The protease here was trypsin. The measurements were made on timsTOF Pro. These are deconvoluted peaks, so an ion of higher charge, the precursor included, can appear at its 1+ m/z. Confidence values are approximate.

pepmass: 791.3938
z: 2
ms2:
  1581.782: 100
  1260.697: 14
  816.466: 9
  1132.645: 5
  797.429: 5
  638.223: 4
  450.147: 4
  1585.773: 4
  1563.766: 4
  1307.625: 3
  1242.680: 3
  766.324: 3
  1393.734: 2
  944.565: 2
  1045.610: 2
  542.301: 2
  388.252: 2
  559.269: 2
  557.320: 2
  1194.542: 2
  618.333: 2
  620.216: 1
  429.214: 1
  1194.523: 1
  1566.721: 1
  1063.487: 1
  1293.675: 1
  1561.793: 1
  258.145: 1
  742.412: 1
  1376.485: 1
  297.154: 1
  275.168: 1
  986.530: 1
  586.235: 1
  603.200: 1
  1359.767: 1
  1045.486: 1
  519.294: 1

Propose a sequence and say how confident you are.
C(cys)VQSTKPSLMIQK (prob. 0.90)

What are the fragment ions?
{"258.145": "y2-NH3", "275.168": "y2", "388.252": "y3", "429.214": "internal PSLM", "450.147": "b3", "519.294": "y4", "542.301": "internal PSLMI", "620.216": "b5-H2O", "638.223": "b5", "766.324": "b6", "816.466": "y7", "944.565": "y8", "1045.486": "b9-H2O", "1045.610": "y9", "1063.487": "b9", "1132.645": "y10", "1194.523": "b10", "1242.680": "y11-H2O", "1260.697": "y11", "1307.625": "b11", "1359.767": "y12", "1581.782": "p"}

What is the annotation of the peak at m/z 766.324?
At m/z 766.324 the ion is b6, which denotes the first 6 residues (CVQSTK), charge 1+.

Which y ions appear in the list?
y2, y3, y4, y7, y8, y9, y10, y11 and y12.

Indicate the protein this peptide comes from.
Apolipoprotein B-100 (APOB, P04114), residues 513 to 525.